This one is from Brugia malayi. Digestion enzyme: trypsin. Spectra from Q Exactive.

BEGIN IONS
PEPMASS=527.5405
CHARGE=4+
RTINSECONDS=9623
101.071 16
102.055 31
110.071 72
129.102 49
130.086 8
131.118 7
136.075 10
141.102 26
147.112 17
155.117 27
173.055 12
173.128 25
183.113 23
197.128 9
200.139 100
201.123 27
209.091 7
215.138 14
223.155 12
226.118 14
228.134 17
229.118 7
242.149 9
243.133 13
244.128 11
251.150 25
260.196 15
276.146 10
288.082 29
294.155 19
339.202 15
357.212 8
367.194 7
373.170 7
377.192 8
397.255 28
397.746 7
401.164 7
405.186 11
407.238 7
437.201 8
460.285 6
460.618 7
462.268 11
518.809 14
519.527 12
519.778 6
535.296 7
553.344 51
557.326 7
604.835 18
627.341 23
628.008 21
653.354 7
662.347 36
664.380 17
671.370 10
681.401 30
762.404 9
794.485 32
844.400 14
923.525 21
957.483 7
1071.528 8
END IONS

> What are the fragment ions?
y1+ +K 147.112, y2+ +L 260.196, y3+ +H 397.255, y5+ +GV 553.344, y6+ +Q 681.401, y7+ +L 794.485, y7++ 397.746, y8+ +E 923.525, y8++ 462.268, y9++ +I 518.809, y11++ +GD 604.835, y12++ +D 662.347, y14++ +SI 762.404, y17+++ +DKL 627.341, b2+ +NI 228.134, b6+ 671.370, b10+ 1071.528, y1-H2O+ 129.102, y1-NH3+ 130.086, y6-NH3+ 664.380, b6-H2O+ 653.354, a2+ 200.139, internal-DG 173.055, internal-LS-CO 173.128, internal-LS-H2O 183.113, internal-LS 201.123, internal-IE-CO 215.138, internal-HL-CO 223.155, internal-ID 229.118, internal-LQ 242.149, internal-IE 243.133, internal-DK 244.128, internal-HL 251.150, internal-DGD 288.082, internal-GVH 294.155, internal-IDK 357.212, internal-SIDG 373.170, internal-IDGD 401.164, internal-GVHL 407.238, imm(Q) 101.071, imm(E) 102.055, imm(H) 110.071

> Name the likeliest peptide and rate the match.
- NIDKLSIDGDIELQGVHLK [near certain]

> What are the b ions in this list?
b2, b6 and b10.

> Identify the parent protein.
Galectin (Bm2916, A0A0K0J811), residues 288 to 306.

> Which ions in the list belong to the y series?
y1, y2, y3, y5, y6, y7, y8, y9, y11, y12, y14 and y17.

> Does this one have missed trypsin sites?
The count is 1, after K4.